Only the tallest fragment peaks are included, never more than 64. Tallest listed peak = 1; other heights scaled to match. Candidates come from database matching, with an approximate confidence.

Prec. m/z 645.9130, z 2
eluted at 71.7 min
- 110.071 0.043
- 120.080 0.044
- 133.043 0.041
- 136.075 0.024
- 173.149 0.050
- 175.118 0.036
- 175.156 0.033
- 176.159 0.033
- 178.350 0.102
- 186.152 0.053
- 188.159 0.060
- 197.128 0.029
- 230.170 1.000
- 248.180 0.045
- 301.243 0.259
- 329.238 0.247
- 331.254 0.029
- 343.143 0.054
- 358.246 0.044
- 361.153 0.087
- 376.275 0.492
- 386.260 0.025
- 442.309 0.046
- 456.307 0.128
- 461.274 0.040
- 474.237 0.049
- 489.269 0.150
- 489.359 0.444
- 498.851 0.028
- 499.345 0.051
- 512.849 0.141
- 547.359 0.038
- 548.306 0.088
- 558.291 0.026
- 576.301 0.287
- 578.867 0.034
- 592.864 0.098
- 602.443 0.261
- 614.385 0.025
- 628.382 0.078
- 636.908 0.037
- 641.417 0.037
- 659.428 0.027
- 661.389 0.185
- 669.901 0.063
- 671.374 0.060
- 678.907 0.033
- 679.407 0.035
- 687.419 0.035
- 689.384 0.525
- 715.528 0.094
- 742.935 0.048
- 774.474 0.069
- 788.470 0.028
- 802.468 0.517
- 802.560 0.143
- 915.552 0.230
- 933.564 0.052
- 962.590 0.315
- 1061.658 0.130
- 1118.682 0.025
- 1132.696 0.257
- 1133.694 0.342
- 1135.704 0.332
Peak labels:
whole tag	230.170
b4	689.384
b5	802.468
y1	376.275
y2	489.359
y6	962.590
b3	576.301
y3	602.443
a1	301.243
b1	329.238
b6	915.552
a4	661.389
b2	489.269
y5	802.560
y4	715.528
a3	548.306
int(C[Carbamidomethyl]SL)	361.153
a5	774.474
b4-H2O	671.374
int(C[Carbamidomethyl]SL-H2O)	343.143
int(C[Carbamidomethyl]SLI)	474.237
C(cam) immonium	133.043
a2	461.274
precursor-H2O(2+)	636.908
b3-H2O	558.291
Putative peptide: [TMT6plex]-VC[Carbamidomethyl]SLILK[TMT6plex] (prob. 0.99)
Modified residues: a TMT 6/10/11-plex tag on the N-terminus, carbamidomethylation on C2 and a TMT 6/10/11-plex tag on K7
Monoisotopic mass: 1289.8147 Da
Error: -2.5 ppm
Explained intensity: 67%
Bonds covered: 6 of 6
Residues the ladder does not order: none

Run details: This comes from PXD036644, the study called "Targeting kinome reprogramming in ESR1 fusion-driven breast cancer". The study covers Homo sapiens and Mus musculus. Recorded for this sample: material: patient-derived xenograft tumor; clinical group: ER-positive breast cancer; fraction: 05. The digestion used trypsin. The peptide ions were fragmented by HCD; the mass spectrometer was LTQ Orbitrap.